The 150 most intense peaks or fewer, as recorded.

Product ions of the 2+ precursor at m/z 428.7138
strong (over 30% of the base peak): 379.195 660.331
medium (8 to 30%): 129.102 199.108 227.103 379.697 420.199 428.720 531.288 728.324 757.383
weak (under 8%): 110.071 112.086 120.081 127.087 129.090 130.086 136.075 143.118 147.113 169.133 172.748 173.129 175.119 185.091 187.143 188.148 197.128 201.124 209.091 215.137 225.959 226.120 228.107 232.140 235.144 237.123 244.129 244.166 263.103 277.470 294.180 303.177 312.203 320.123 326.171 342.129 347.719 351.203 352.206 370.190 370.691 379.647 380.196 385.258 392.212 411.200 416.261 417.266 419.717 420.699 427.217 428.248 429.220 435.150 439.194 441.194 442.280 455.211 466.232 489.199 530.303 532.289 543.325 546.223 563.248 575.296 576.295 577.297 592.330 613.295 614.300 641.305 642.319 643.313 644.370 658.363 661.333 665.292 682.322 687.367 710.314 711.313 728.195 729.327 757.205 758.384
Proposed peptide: KDFDGFK
Match confidence: 0.99
Alternatives: none close
PTMs: none; Theoretical neutral mass: 855.4127 Da; Mass error: +0.4 ppm; Bonds covered: 6 of 6; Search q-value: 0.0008; Neutral mass: 855.413 Da
What each peak is:
147.113,y1 +K
294.180,y2 +F
351.203,y3 +G
466.232,y4 +D
613.295,y5 +F
728.324,y6 +D
244.129,b2 +KD
563.248,b5 +FDG
710.314,b6 +F
129.102,y1-H2O
130.086,y1-NH3
226.120,b2-H2O
227.103,b2-NH3
489.199,b4-NH3
546.223,b5-NH3
682.322,a6
420.199,p-NH3++
120.081,imm. F
228.107,b2-NH3 13C
352.206,y3 13C
420.699,p-NH3++ 13C
614.300,y5 13C
711.313,b6 13C
729.327,y6 13C
Apparently also in the isolation window: VPEDLAGR/2 at m/z 428.73, with y1 175.119, b2 197.128, y2 232.140, y3 303.177, b3 326.171, y4 416.261, y5 531.288, y6 660.331, y7 757.383

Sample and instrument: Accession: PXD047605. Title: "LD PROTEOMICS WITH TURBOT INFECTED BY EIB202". The sample material stems from Scophthalmus maximus. Experimental condition: material: liver lipid droplets; time: 48 hours post-injection; treatment: PBS injection (control). Proteins were proteolysed with trypsin. Fragmentation: HCD; instrument: Q Exactive HF.